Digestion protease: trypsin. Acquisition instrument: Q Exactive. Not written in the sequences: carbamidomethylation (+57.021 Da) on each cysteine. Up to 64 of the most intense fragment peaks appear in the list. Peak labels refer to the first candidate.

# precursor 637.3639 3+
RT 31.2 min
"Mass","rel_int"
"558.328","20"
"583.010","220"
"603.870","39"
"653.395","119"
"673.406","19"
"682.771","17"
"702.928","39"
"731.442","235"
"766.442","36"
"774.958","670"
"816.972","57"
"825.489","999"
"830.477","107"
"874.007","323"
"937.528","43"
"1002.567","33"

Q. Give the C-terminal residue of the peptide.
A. R, that is, arginine.

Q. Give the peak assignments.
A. y8 at 937.528; y11^2+ at 653.395; y12^2+ at 702.928; y13^2+ at 731.442; y14^2+ at 774.958; y15^2+ at 825.489; y16^2+ at 874.007; y16^3+ at 583.010; y14-NH3^2+ at 766.442; y15-NH3^2+ at 816.972

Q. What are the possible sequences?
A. YPTSGVVLRPGFIYGKR
Probability: 99%